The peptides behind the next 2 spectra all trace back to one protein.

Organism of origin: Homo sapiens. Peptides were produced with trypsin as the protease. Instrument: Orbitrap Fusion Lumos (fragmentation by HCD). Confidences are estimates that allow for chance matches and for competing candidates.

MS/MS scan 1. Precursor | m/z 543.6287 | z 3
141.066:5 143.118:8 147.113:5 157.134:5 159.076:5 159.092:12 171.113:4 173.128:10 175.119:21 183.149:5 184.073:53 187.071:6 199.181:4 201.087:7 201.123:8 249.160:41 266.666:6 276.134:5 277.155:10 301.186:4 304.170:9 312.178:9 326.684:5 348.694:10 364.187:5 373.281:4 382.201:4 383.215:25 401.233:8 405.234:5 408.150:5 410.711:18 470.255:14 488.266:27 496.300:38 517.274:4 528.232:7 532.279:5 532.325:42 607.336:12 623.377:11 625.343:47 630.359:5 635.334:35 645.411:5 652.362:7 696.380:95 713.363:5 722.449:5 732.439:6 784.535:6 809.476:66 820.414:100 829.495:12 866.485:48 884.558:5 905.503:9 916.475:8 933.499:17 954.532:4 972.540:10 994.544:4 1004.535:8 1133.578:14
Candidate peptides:
* RMLSFQGLAELAHR | 99%
Peak identities: {"143.12": "int(GL-CO)", "171.11": "int(GL)", "175.12": "y1", "201.09": "int(AE)", "201.12": "b3^2", "276.13": "int(FQ)", "304.17": "y5-H2O^2", "312.18": "y2", "348.69": "y6^2", "382.20": "b6^2", "383.22": "y3", "401.23": "b3", "405.23": "y7^2", "410.71": "b7^2", "470.26": "b4-H2O", "488.27": "b4", "496.30": "y4", "607.34": "y5-H2O", "625.34": "y5", "635.33": "b5", "696.38": "y6", "820.41": "b7", "866.49": "y8", "905.50": "a8", "916.48": "b8-NH3", "933.50": "b8", "994.54": "y9", "1004.54": "b9", "1133.58": "b10"}

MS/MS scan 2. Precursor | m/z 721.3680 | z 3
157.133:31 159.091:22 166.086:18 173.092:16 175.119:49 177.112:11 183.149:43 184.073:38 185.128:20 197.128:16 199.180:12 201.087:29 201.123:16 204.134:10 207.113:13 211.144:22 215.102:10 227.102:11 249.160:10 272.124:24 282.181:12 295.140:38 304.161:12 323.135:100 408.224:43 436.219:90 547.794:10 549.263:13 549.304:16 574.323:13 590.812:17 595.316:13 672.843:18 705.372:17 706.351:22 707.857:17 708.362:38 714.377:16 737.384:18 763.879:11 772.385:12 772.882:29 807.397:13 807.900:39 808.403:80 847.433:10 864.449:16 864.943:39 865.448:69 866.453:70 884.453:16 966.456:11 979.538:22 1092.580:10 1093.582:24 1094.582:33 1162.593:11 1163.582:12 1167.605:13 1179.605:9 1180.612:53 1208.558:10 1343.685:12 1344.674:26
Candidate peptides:
* (-17.03)-QNPLLAEAYSNLGNVYKER | 99%
Peak identities: {"175.12": "y1", "272.12": "int(AEA)", "295.14": "a3", "304.16": "y2", "323.14": "b3", "408.22": "a4", "436.22": "b4", "549.30": "b5", "595.32": "y4", "807.40": "y14^2", "847.43": "y7-H2O", "865.45": "y7", "866.45": "y7 13C", "966.46": "b9-NH3", "1092.58": "y9", "1162.59": "y10-NH3", "1179.61": "y10"}

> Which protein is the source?
UDP-N-acetylglucosamine--peptide N-acetylglucosaminyltransferase 110 kDa subunit (OGT, O15294).

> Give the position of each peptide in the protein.
RMLSFQGLAELAHR (17-30), QNPLLAEAYSNLGNVYKER (84-102).

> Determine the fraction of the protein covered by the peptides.
33 of 1046 amino acid residues (3%).